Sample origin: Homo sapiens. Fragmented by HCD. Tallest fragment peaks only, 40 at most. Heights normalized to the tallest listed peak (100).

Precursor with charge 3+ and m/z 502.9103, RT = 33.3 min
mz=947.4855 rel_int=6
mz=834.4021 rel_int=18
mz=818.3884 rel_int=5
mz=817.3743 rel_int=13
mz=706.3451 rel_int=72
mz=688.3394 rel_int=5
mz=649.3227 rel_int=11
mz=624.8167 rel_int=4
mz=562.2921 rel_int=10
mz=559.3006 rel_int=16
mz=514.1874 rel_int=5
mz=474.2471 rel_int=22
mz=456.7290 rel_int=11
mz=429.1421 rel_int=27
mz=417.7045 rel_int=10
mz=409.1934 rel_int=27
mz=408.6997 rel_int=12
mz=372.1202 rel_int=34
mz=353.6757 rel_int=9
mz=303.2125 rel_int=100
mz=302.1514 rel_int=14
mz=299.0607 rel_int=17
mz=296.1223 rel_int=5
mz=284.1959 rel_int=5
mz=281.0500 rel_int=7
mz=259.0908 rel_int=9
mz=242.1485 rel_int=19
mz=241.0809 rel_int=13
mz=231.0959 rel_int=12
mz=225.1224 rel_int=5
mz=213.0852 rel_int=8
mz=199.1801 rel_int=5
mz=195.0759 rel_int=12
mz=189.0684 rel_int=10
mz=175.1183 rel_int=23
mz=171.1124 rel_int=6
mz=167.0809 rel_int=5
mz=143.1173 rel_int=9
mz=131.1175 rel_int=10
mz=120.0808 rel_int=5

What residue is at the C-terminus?
It is arginine (R).

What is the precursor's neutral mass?
1505.709 Da, which is the difference m/z − 1.00728 multiplied by 3.

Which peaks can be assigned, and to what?
175.1183 [y1 +R], 303.2125 [y2 +K], 562.2921 [y5 +SGD], 649.3227 [y6 +S], 706.3451 [y7 +G], 353.6757 [y7++], 834.4021 [y8 +Q], 417.7045 [y8++], 947.4855 [y9 +L], 474.2471 [y9++], 559.3006 [y11++ +GL], 624.8167 [y12++ +M], 259.0908 [b2 +EE], 688.3394 [y7-H2O], 817.3743 [y8-NH3], 408.6997 [y8-H2O++], 409.1934 [y8-NH3++], 241.0809 [b2-H2O], 372.1202 [b3-H2O], 429.1421 [b4-H2O], 231.0959 [a2], 143.1173 [int GL-CO], 171.1124 [int GL], 189.0684 [int MG], 242.1485 [int LQ], 284.1959 [int GLL], 302.1514 [int MGL]

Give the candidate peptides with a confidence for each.
EEMGLLQGSSGDKR [0.99]

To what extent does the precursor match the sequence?
Computed m/z 502.9121, giving -3.5 ppm error.

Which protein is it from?
Cell surface glycoprotein MUC18 (MCAM, P43121), residues 619 to 632.

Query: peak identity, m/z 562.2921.
The peak at m/z 562.2921 is the ion y5, which here means the last 5 residues (SGDKR), charge 1+.